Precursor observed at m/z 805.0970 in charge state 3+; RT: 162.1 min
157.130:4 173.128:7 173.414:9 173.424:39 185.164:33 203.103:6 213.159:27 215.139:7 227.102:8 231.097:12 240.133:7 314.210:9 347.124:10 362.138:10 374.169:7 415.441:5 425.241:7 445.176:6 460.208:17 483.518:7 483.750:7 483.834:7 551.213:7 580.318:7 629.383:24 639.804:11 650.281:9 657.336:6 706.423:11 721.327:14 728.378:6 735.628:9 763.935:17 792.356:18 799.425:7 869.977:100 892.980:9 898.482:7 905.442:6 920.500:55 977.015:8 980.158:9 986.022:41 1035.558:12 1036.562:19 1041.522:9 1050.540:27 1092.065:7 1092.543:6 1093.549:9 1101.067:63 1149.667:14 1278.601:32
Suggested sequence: VLTEMTPDDVIQTLLDAGLRGR
Confidence: fairly high
Alternative assignments: none
Formula: C103H177N29O35S
Backbone bonds with an ion: 8 of 21
Residues the ladder does not order: V1-L2, P7-D8, V10-D16, A17-R22
Peak identities: 869.977 [y(16) 2+], 1101.067 [y(20) 2+], 920.500 [y(17) 2+], 986.022 [y(18) 2+], 185.164 [a(2)], 213.159 [b(2)], 1050.540 [y(19) 2+], 629.383 [y(6)], 763.935 [y(14) 2+], 231.097 [internal TE], 706.423 [y(13) 2+], 362.138 [internal TEM], 314.210 [b(3)], 977.015 [y(18)-H2O 2+], 1092.065 [y(20)-H2O 2+], 425.241 [b(4)-H2O], 215.139 [internal LT], 799.425 [precursor-NH3 3+], 1092.543 [y(20)-NH3 2+], 445.176 [internal MTPD], 203.103 [internal TE-CO]

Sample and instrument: Recorded for this sample: material: cell lysate; treatment: vehicle (DMSO); time: 4 h. The digest was prepared with trypsin. Note that the instrument was Orbitrap Fusion.